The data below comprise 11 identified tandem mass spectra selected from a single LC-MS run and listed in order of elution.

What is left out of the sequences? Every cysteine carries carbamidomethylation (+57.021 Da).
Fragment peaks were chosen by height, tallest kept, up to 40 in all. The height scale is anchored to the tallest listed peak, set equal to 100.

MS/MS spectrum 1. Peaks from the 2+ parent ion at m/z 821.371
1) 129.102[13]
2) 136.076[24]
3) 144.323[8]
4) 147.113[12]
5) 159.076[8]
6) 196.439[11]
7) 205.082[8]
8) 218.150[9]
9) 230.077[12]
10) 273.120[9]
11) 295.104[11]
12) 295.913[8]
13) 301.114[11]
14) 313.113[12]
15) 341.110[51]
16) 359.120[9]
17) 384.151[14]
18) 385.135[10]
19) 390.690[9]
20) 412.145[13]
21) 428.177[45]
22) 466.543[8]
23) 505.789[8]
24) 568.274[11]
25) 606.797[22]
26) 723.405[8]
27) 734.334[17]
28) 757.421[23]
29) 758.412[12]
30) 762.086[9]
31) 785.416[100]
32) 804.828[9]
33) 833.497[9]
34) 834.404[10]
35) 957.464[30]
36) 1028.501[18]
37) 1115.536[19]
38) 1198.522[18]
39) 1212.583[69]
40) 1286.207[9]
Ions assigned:
y1 +K 147.113
y2 +A 218.150
y8 785.416
y10 +GD 957.464
y11 +A 1028.501
y12 +S 1115.536
y13 +P 1212.583
y13^2+ 606.797
b4 359.120
y1-H2O 129.102
b4-H2O 341.110
b5-H2O 412.145
a2 159.076
GGD internal 230.077
GGDA internal 301.114
PSAGD internal 428.177
PAAEQA internal 568.274
First choice: EGGDAPSAGDPAAEQAAK
Chance of being right: 90%
Other possibilities: none
PTMs: none | Order not shown by the fragments: E1-D4, G9-D10, P11-A16

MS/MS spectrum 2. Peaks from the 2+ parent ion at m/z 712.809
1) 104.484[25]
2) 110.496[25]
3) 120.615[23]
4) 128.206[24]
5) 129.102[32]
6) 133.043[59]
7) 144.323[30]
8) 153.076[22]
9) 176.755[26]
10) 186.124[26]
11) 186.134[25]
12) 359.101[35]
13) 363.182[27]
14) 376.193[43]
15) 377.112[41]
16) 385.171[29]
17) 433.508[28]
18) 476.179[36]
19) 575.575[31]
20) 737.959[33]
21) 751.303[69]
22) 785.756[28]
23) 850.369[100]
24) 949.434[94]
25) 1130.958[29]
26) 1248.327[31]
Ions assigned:
y3 +NSR 376.193
y6 +EMD 751.303
y7 +V 850.369
y8 +V 949.434
b3 +DTC 377.112
b4 +V 476.179
b3-H2O 359.101
imm C(cam) 133.043
First choice: DTCVVVEMDNSR
Chance of being right: 90%
Other possibilities: none
PTMs: only the fixed ones | Order not shown by the fragments: D1-C3, E7-D9, N10-R12

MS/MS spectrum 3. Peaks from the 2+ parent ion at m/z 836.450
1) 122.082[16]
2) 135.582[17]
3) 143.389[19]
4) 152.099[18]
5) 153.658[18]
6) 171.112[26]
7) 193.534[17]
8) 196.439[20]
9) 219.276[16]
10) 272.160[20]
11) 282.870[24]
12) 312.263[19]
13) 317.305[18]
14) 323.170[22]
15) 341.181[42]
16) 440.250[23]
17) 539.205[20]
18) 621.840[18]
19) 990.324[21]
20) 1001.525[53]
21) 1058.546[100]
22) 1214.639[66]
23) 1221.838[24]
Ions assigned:
y10 1001.525
y11 +G 1058.546
y13 +GV 1214.639
b2 +AV 171.112
b3 +T 272.160
b4-H2O 341.181
b5-H2O 440.250
First choice: AVTSVGVGPANEVSGSIK
Chance of being right: 90%
Other possibilities: none
PTMs: none | Order not shown by the fragments: A1-V2, S4-V5, G6-V7, P9-K18

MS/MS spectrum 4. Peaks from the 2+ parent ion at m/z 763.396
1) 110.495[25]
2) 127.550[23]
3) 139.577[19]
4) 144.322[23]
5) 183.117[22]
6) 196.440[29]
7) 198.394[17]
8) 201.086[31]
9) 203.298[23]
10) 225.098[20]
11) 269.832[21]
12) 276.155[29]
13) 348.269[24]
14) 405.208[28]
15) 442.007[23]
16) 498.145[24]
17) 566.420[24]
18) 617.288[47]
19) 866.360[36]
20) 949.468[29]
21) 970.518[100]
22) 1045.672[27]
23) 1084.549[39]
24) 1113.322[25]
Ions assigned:
y2 +EK 276.155
y9 970.518
y10 +N 1084.549
b2 +EA 201.086
First choice: EAIQNPGDLALQEK
Chance of being right: 90%
Other possibilities: none
PTMs: none | Order not shown by the fragments: E1-A2, I3-Q4, P6-Q12, E13-K14

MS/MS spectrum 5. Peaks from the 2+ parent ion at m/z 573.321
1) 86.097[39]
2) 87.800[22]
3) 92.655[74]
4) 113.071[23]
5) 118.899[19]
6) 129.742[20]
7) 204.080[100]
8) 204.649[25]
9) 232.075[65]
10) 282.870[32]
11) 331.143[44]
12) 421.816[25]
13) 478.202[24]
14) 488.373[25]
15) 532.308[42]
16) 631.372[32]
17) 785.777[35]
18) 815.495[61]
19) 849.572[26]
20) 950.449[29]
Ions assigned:
y5 532.308
y6 +V 631.372
y8 +AL 815.495
b2 +CA 232.075
b3 +V 331.143
a2 204.080
imm L/I 86.097
First choice: CAVALVGNLTK
Chance of being right: 90%
Other possibilities: none
PTMs: only the fixed ones | Order not shown by the fragments: C1-A2, A4-L5, G7-K11

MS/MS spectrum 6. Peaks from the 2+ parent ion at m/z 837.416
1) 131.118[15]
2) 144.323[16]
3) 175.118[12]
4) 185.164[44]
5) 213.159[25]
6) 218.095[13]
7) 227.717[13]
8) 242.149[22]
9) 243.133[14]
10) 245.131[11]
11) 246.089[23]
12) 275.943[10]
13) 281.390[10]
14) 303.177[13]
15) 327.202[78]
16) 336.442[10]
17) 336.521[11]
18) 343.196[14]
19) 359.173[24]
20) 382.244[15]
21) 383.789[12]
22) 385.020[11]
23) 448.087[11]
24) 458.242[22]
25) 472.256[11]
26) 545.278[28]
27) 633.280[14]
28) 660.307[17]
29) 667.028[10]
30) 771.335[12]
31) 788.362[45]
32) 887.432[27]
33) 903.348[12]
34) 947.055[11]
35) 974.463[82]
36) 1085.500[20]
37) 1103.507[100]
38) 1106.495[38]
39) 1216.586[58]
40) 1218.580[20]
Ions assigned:
y1 +R 175.118
y2 +Q 303.177
y4 +NQ 545.278
y5 +D 660.307
y6 +Q 788.362
y7 +V 887.432
y8 +S 974.463
y9 +E 1103.507
y10 +L 1216.586
b2 +LV 213.159
b3 +N 327.202
b4 +M 458.242
y6-NH3 771.335
y9-H2O 1085.500
a2 185.164
NM-CO internal 218.095
LE internal 243.133
ML internal 245.131
NM internal 246.089
NML internal 359.173
First choice: LVNMLESVQDNQQR
Chance of being right: 99%
Other possibilities: none
PTMs: none | Order not shown by the fragments: L1-V2, N11-Q12

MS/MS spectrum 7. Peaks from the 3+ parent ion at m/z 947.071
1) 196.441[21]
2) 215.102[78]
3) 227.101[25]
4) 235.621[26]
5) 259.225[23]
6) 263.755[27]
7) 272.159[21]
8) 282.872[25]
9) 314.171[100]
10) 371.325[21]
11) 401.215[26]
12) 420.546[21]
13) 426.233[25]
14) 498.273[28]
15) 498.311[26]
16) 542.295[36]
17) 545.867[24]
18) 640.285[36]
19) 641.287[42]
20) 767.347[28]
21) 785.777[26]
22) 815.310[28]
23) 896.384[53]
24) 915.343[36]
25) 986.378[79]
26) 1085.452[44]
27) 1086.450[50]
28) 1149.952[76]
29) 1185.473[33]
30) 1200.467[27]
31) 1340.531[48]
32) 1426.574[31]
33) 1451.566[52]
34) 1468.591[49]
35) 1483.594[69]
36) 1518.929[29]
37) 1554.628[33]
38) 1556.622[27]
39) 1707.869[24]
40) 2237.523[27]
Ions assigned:
y5 640.285
y7 +CD 915.343
y8 +A 986.378
y9 +V 1085.452
y10 +D 1200.467
y12 +PE 1426.574
y13 +G 1483.594
y14 +A 1554.628
b3 +TGL 272.159
b6 +QAA 542.295
y9 isotope 1086.450
First choice: TGLQAAPADHCYAGPEDVACDFCTGR
Chance of being right: 85%
Other possibilities: none
PTMs: only the fixed ones | Order not shown by the fragments: T1-L3, Q4-A6, P7-Y12, P15-E16, C20-D21, F22-R26

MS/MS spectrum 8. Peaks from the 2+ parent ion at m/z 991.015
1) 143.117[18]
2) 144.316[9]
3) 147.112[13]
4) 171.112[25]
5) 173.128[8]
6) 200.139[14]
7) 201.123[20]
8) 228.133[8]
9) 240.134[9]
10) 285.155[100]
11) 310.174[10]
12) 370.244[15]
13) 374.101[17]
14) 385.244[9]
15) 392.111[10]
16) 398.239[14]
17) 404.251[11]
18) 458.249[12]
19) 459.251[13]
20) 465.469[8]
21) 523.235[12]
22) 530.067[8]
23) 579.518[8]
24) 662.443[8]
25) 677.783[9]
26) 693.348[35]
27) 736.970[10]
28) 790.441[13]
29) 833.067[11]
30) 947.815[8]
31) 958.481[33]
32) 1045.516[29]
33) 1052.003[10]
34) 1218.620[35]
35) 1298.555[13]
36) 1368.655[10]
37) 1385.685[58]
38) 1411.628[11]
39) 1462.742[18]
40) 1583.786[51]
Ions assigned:
y1 +K 147.112
y4 +ASV 404.251
y9 958.481
y10 +S 1045.516
y14 1385.685
y14^2+ 693.348
y16 +PT 1583.786
b2 +GI 171.112
b3 +N 285.155
b4 +L 398.239
b15 1462.742
y14-NH3 1368.655
a2 143.117
a4 370.244
IN-CO internal 200.139
IN internal 228.133
First choice: GINLPTPSGVSPNDLDASVK
Chance of being right: 90%
Other possibilities: none
PTMs: none | Order not shown by the fragments: G1-I2, P5-T6, P7-V10, P12-L15, A17-V19

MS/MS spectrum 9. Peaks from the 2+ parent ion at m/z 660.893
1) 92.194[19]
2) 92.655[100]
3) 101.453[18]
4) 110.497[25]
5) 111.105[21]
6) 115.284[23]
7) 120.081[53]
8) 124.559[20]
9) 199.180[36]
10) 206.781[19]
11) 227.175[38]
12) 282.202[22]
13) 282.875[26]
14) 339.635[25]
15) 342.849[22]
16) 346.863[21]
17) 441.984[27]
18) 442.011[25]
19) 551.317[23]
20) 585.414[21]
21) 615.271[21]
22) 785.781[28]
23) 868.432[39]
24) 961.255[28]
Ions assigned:
y5 551.317
y8 +SET 868.432
b2 +LL 227.175
a2 199.180
imm F 120.081
First choice: LLLISETGVFTK
Chance of being right: 90%
Other possibilities: none
PTMs: none | Order not shown by the fragments: S5-T7, G8-K12

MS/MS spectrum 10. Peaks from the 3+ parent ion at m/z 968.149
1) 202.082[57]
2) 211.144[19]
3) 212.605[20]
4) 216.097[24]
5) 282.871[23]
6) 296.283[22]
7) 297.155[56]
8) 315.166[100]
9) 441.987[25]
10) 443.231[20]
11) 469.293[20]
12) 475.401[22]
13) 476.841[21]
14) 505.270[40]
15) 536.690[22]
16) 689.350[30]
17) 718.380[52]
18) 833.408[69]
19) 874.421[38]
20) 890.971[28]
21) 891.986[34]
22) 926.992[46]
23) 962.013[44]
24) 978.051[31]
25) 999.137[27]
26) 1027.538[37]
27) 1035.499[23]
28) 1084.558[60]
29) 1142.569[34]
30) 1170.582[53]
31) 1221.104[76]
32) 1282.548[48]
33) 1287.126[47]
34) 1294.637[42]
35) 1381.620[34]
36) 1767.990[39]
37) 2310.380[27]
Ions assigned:
y15^2+ 890.971
y17^2+ +AA 962.013
y18^2+ +M 1027.538
y19^2+ +N 1084.558
y21^2+ +GD 1170.582
y22^2+ +T 1221.104
y23^2+ +F 1294.637
b2 +NS 202.082
b3 +L 315.166
b3-H2O 297.155
First choice: NSLFTGDNMAAGQFSFQRPLFVLADR
Chance of being right: 90%
Other possibilities: none
PTMs: none | Order not shown by the fragments: N1-S2, G6-D7, G12-R26
Further peaks fit a co-eluting peptide: YTNLSYIGEGAYGMVCSAMDNVTTQR/3 at m/z 967.77, with y4 505.270, y6 718.380, y7 833.408, y11 1282.548, y12 1381.620

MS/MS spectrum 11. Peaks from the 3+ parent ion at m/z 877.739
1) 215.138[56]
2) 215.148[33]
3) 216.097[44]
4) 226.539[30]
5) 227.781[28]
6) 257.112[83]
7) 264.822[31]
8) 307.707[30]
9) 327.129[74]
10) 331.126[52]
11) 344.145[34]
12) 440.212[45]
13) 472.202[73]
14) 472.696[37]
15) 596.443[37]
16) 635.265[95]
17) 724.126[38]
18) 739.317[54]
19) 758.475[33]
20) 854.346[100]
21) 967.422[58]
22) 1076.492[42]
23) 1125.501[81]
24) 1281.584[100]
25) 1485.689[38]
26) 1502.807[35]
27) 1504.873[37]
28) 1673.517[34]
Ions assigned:
y6 739.317
y7 +D 854.346
y8 +L 967.422
y10 +SA 1125.501
y12 +GV 1281.584
b2 +[+42.0106]-VD 257.112
b3 +S 344.145
b4 +Q 472.202
b5 +Y 635.265
SQ internal 216.097
PND internal 327.129
DSQ internal 331.126
LPND internal 440.212
First choice: [+42.0106]-VDSQYYLPNDIGVSALDCGEAFR
Chance of being right: 90%
Other possibilities: none
PTMs: acetylation on the N-terminus | Order not shown by the fragments: V1-D2, Y6-I11, G12-V13, S14-A15, C18-R23

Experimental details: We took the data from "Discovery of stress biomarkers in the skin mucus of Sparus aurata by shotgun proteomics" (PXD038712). Source species: Sparus aurata. Recorded for this sample: material: skin mucus; treatment: hypoxia. Peptides were generated by digestion with trypsin. MS instrument: Q Exactive.